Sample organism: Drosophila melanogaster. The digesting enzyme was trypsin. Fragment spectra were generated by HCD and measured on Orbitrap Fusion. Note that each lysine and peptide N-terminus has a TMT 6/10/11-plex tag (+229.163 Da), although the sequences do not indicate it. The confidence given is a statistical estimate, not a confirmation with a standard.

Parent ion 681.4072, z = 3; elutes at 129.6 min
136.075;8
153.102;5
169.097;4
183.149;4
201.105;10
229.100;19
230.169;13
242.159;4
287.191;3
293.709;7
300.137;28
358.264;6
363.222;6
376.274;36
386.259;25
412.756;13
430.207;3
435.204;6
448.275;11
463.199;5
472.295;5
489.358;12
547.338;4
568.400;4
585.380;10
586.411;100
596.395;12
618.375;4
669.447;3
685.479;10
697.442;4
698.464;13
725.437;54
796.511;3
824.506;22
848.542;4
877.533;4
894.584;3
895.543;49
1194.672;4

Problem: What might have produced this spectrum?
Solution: GVPIEVAPMAYVPIK
Posterior probability: 0.99
Next best: nothing close

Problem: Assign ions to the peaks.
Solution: 376.27 (y1); 489.36 (y2); 586.41 (y3); 293.71 (y3++); 685.48 (y4); 848.54 (y5); 287.19 (b1); 386.26 (b2); 596.40 (b4); 725.44 (b5); 824.51 (b6); 895.54 (b7); 1194.67 (b10); 568.40 (y3-H2O); 877.53 (b7-H2O); 358.26 (a2); 697.44 (a5); 796.51 (a6); 169.10 (internal-AP); 201.11 (internal-PM-CO); 229.10 (internal-PM); 300.14 (internal-APM); 463.20 (internal-PMAY); 136.08 (imm(Y)); 230.17 (tag ion)

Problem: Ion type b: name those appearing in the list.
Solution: b1, b2, b4, b5, b6, b7 and b10.

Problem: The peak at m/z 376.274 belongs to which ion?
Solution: The signal at m/z 376.274 corresponds to y1, namely the last residue (K), charge 1+.